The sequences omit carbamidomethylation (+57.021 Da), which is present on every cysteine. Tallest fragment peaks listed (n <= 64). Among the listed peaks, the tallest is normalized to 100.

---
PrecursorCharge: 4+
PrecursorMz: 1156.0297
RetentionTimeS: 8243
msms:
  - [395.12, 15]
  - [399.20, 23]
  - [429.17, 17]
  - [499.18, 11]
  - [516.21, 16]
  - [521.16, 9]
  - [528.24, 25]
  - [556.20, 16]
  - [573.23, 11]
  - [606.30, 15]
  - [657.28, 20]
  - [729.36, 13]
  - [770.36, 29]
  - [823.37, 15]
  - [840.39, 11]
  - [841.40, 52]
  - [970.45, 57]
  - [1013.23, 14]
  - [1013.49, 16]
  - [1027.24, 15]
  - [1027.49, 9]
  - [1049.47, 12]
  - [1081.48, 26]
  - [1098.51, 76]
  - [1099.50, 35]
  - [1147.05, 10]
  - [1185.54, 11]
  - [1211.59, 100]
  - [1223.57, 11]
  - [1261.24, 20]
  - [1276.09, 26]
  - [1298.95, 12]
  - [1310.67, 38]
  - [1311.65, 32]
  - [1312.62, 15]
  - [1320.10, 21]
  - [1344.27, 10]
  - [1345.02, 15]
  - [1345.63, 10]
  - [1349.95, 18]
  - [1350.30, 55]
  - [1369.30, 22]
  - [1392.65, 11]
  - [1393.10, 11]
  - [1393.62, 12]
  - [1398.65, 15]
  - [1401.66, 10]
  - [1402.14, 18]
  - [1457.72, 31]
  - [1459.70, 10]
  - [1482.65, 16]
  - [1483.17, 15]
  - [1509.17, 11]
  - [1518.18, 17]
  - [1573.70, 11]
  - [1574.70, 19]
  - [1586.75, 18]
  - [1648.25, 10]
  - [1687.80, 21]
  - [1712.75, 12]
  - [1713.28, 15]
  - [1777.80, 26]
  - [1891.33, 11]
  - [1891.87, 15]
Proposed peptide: ANQDSGPGLNLEEFIAFEHPEEVDYMTEFVIQEALEEHDK picked at isotope +1, 85%
Chemical formula: C204H299N49O72S | Monoisotopic mass: 4619.0962 Da | Bond coverage: 22 of 39 | Measured neutral mass: 4620.090 Da (M+1 peak)
What each peak is: y3 at 399.20 | y4 at 528.24 | y5 at 657.28 | y6 at 770.36 | y7 at 841.40 | y8 at 970.45 | y9 at 1098.51 | y10 at 1211.59 | y10++ at 606.30 | y11 at 1310.67 | y12 at 1457.72 | y12++ at 729.36 | y13 at 1586.75 | y14 at 1687.80 | y21++ at 1276.09 | y24++ at 1482.65 | y25++ at 1518.18 | y26++ at 1574.70 | y27++ at 1648.25 | y34+++ at 1349.95 | b4 at 429.17 | b5 at 516.21 | b6 at 573.23 | b9 at 840.39 | b24++ at 1320.10 | y9-NH3 at 1081.48 | b5-NH3 at 499.18 | b6-NH3 at 556.20 | b9-NH3 at 823.37 | b25-NH3++ at 1393.10 | b27-NH3++ at 1509.17 | b28-NH3++ at 1573.70 | y34+++ iso1 at 1350.30

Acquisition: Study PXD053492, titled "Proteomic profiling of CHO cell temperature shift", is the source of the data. The sample is from Cricetulus griseus. Recorded for this sample: strain: CHO-K1 (monoclonal antibody producing); material: cells; medium: SFM-II; treatment: temperature shift to 31 °C. Protein cleavage by trypsin. Instrument used: Orbitrap Eclipse. Fragmentation used: HCD.